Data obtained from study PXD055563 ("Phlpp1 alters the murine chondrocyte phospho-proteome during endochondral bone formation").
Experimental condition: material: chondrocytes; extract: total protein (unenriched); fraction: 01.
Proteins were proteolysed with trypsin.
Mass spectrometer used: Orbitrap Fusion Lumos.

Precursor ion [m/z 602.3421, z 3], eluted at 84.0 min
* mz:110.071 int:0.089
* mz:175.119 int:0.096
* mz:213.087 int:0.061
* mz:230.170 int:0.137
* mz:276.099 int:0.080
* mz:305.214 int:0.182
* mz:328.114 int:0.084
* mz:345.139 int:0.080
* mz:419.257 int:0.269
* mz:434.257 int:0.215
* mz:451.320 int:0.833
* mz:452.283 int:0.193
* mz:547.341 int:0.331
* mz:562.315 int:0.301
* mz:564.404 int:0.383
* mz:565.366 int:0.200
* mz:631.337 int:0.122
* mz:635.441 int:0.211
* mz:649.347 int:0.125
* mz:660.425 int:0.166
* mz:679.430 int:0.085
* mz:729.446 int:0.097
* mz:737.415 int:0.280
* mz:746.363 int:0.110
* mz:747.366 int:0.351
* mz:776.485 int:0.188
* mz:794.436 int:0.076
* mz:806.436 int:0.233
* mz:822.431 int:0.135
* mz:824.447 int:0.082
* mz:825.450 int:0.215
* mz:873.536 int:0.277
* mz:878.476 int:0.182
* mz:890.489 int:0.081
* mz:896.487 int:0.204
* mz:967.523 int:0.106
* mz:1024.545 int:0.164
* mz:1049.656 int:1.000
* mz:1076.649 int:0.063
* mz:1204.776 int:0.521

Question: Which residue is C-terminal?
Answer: Lysine, K.

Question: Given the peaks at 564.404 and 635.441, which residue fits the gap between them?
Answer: Measured gap 71.037 versus residue mass 71.037: a match to alanine (A).

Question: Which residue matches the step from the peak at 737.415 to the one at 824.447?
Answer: Taking the difference yields 87.032, in agreement with serine (S), residue mass 87.032.

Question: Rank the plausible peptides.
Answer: (tmtpro)-FLGDSAAGM(ox)AIK(tmtpro)
Match confidence: near certain, 99%

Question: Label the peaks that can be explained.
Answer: 451.32 y1, 564.40 y2, 635.44 y3, 452.28 b1, 565.37 b2, 737.42 b4, 824.45 b5, 806.44 b5-H2O, 276.10 int(AGM(ox)), 345.14 int(DSAA), 305.21 cleaved tag

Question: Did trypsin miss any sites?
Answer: No.